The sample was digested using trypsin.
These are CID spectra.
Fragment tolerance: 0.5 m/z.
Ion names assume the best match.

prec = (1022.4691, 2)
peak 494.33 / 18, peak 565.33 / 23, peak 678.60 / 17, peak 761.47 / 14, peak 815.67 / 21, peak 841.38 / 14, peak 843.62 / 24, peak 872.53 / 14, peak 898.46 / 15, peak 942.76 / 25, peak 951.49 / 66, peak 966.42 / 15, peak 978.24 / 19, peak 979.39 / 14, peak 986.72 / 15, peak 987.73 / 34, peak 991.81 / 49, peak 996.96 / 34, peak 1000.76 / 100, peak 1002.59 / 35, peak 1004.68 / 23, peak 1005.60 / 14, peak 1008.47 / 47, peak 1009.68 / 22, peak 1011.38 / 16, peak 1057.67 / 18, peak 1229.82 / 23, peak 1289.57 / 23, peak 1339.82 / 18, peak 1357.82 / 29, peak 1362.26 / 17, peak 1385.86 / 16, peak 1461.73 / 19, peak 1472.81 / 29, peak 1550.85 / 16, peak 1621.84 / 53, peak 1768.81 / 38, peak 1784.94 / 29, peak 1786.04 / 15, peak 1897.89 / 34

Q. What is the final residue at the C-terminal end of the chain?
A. K (lysine).

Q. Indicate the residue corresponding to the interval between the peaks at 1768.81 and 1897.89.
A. Taking the difference yields 129.08, in agreement with glutamate (E), residue mass 129.04.

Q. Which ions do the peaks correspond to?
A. 494.33 y4, 565.33 y5 +A, 678.60 y6 +L, 1229.82 y11, 1357.82 y12 +Q, 1472.81 y13 +D, 951.49 y16(2+) +WNE, 815.67 b6, 872.53 b7 +G, 1550.85 b13, 1621.84 b14 +A, 1768.81 b15 +F, 1897.89 b16 +E, 761.47 y7-18, 1339.82 y12-18, 942.76 y16-18(2+), 1461.73 b12-18

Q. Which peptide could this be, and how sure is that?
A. (carb)-VWNEDQGYETTLAAFEK, very likely

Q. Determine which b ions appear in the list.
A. b6, b7, b13, b14, b15 and b16.

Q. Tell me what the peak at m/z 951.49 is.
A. That peak, m/z 951.49, is y16(2+): the last 16 residues (WNEDQGYETTLAAFEK), charge 2+.

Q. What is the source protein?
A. Glyoxal reductase (yvgN, O32210), residues 80 to 96.